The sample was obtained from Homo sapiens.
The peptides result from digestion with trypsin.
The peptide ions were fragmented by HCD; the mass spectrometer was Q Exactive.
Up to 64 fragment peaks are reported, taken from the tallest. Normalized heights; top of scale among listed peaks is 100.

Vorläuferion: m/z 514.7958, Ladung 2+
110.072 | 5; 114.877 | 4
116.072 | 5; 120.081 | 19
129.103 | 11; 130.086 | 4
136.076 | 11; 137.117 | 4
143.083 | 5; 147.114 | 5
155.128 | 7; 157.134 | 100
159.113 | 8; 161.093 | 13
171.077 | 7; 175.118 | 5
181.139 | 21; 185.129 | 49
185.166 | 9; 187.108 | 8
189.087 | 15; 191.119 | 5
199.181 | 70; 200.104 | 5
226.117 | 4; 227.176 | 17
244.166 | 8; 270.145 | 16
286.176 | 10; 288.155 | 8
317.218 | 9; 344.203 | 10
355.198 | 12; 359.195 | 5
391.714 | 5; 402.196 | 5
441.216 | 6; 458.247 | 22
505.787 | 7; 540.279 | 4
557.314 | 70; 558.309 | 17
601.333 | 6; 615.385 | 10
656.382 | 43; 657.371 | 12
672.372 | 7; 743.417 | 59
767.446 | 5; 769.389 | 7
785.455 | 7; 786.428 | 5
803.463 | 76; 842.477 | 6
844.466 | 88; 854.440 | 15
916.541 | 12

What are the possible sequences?
ALTSVVNYR[Label:13C(6)] - firm

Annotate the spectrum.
[(136.08, "imm(Y)"), (157.13, "a2"), (159.11, "internal SV-CO"), (161.09, "internal TS-CO"), (171.08, "internal TS-H2O"), (181.14, "y1"), (185.13, "b2"), (187.11, "internal SV"), (189.09, "internal TS"), (270.15, "internal TSV-H2O"), (286.18, "b3"), (288.16, "internal TSV"), (344.20, "y2"), (355.20, "b4-H2O"), (441.22, "y3-NH3"), (458.25, "y3"), (505.79, "p-H2O++"), (557.31, "y4"), (656.38, "y5"), (743.42, "y6"), (844.47, "y7")]

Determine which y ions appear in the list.
y1, y2, y3, y4, y5, y6 and y7.